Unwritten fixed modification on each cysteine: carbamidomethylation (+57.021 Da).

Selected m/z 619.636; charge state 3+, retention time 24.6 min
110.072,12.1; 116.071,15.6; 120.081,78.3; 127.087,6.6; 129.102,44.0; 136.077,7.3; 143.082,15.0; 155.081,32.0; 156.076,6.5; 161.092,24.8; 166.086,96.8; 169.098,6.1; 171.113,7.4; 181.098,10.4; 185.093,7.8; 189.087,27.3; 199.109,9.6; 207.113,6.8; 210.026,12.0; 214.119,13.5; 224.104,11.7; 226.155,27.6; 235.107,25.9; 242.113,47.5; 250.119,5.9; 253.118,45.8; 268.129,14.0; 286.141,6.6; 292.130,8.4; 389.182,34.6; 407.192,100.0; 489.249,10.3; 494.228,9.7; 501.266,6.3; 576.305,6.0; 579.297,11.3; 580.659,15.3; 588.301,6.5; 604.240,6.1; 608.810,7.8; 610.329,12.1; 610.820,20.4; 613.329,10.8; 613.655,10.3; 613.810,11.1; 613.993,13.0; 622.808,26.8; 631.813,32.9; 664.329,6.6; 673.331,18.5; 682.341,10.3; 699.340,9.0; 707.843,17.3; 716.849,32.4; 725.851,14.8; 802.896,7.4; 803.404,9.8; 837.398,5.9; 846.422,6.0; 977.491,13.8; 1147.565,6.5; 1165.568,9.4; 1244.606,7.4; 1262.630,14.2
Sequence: STPKSTKSSSSSPTSPGSF
Conf.: high
Modifications: none | Calculated monoisotopic mass: 1855.8800 Da | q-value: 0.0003 | Protein: Serine/threonine-protein kinase DCLK2 (DCLK2, Q8N568) | Protein's organism: Homo sapiens | Neutral mass: 1855.886 Da | Order not fixed by the main ion series: S1-T2, K4-S5, T6-S12, P16-G17
Marked peaks: {"imm F": 120.081, "int. PG-CO": 127.087, "int. PG": 155.081, "a2": 161.092, "y1": 166.086, "int. SP": 185.093, "b2": 189.087, "b4-NH3^2": 199.109, "int. SPG-H2O": 224.104, "int. PK": 226.155, "y2-H2O": 235.107, "int. SPG": 242.113, "y2": 253.118, "b3-H2O": 268.129, "b3": 286.141, "y3-H2O": 292.130, "y4-H2O": 389.182, "y4": 407.192, "y5": 494.228, "b5": 501.266, "b13-H2O^2": 622.808, "b13^2": 631.813, "b14-H2O^2": 673.331, "b14^2": 682.341, "b15-H2O^2": 716.849, "b15^2": 725.851, "b17^2": 802.896, "b17^2 M+1": 803.404, "b18-H2O^2": 837.398, "b18^2": 846.422, "b12-H2O": 1147.565, "b12": 1165.568, "b13-H2O": 1244.606, "b13": 1262.630}

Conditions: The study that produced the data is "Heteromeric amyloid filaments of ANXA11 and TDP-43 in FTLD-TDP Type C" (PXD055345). Source organism: Homo sapiens. Experimental condition: material: prefrontal cortex, sarkosyl-insoluble filament extract; clinical group: FTLD-TDP type C; extract: sarkosyl-insoluble, chymotrypsin digest; fraction: 2. The proteins had been digested by chymotrypsin. Instrument: Q Exactive Plus (fragmentation by HCD).